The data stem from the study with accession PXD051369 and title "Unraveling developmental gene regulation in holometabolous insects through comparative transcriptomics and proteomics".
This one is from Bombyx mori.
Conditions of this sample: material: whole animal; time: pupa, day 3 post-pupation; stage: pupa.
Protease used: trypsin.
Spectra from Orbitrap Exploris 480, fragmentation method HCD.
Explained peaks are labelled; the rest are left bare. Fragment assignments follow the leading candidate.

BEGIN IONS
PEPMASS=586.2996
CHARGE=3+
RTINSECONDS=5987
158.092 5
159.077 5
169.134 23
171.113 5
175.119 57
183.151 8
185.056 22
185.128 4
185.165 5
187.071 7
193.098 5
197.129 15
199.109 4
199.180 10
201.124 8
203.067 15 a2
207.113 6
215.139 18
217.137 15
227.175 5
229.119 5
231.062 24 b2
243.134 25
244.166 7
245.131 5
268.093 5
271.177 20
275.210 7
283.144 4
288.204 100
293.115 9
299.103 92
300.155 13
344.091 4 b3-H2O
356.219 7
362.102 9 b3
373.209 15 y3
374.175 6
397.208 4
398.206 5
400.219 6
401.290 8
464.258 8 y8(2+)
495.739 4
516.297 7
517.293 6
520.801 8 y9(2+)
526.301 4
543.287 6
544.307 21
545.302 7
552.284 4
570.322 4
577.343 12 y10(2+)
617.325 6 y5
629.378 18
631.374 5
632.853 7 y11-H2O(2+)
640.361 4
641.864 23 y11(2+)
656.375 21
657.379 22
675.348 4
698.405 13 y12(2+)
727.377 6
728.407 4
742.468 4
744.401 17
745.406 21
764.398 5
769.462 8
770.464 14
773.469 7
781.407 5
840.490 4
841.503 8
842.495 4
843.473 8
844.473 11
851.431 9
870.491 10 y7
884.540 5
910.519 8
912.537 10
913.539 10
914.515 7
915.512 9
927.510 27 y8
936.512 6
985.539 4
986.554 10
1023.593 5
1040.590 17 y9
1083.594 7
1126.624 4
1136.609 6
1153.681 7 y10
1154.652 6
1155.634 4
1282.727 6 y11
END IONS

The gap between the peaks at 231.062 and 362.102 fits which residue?
Gap of 131.040 observed, consistent with residue mass 131.040 for methionine (M).

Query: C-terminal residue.
Lysine, K.

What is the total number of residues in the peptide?
15 residues.

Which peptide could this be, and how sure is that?
DDMIELLGPRPFPEK
Conf.: high, 90%
Another precursor seems to contribute: TRDGLLIAAVDLNLNR/3 at m/z 585.34, with y1 175.119, b5 543.287, y5 629.378, b6 656.375, y6 744.401, b7 769.462, y7 843.473, y8 914.515, y9 985.539